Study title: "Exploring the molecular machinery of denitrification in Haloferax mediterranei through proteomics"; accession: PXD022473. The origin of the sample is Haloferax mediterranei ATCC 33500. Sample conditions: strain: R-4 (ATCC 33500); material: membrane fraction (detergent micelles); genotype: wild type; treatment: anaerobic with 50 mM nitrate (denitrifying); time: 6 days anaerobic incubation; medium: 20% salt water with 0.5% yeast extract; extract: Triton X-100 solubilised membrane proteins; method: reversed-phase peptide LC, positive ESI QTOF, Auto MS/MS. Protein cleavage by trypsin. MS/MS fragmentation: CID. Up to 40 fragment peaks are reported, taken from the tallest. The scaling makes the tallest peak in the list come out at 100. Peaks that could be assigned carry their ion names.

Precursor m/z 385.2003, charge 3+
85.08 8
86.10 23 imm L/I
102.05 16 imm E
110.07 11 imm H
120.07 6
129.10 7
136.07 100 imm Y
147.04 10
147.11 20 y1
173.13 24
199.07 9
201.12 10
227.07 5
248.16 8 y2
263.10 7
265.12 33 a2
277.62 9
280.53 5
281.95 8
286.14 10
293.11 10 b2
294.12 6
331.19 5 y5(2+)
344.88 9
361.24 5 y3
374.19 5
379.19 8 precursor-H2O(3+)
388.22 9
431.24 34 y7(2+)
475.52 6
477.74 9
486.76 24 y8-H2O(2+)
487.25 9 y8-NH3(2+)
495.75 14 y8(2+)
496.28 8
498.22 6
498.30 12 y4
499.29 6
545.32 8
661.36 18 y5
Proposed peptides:
* YESIYHLTK (0.99)
Mods: none | Calculated mass: 1152.5815 Da | Share of listed intensity explained: 65% | Bond coverage: 7 of 8 | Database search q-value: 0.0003 | Measured neutral mass: 1152.579 Da | Order not fixed by the main ion series: S3-I4